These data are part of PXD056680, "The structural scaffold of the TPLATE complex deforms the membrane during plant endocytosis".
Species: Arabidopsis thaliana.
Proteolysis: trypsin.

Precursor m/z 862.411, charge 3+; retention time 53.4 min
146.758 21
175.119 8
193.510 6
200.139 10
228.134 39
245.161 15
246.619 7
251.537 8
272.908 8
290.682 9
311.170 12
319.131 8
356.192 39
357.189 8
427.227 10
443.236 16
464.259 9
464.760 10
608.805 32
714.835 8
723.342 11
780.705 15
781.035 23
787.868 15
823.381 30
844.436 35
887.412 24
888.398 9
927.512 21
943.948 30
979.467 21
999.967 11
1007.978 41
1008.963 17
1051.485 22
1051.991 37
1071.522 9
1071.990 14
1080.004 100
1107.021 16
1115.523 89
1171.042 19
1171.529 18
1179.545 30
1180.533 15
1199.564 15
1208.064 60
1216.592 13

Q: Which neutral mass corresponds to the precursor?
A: The calculation (m/z − 1.00728) × 3 returns 2584.211 Da.

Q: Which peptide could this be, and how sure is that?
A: (+57.02)-IGQAGSGALQAENDSSDQSIRPNGR
Assignment confidence: very likely, 90%

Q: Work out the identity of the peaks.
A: 1080.004 (y21++); 1115.523 (y22++); 1208.064 (y24++); 1007.978 (y19++); 228.134 (b2+); 356.192 (b3+); 1051.991 (y20++ M+1); 608.805 (y11++); 1179.545 (y23++); 823.381 (y15++); 943.948 (y17++); 887.412 (y16++); 1051.485 (y20++); 927.512 (y8+); 979.467 (y18++); 1171.042 (y23-NH3++); 443.236 (y4+); 1107.021 (y22-NH3++); 787.868 (y14++); 1199.564 (y11-NH3+); 1071.990 (b21++); 1216.592 (y11+); 723.342 (y13++); 200.139 (a2+); 427.227 (b4+); 464.760 (y8++ M+1); 464.259 (y8++); 714.835 (y13-NH3++); 175.119 (y1+)

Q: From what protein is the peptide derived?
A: Transcription initiation factor TFIID subunit 5 (AXX17_At5g25010, A0A178UKM4), residues 384 to 408.

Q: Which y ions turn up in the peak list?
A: y1, y4, y8, y11, y13, y14, y15, y16, y17, y18, y19, y20, y21, y22, y23 and y24.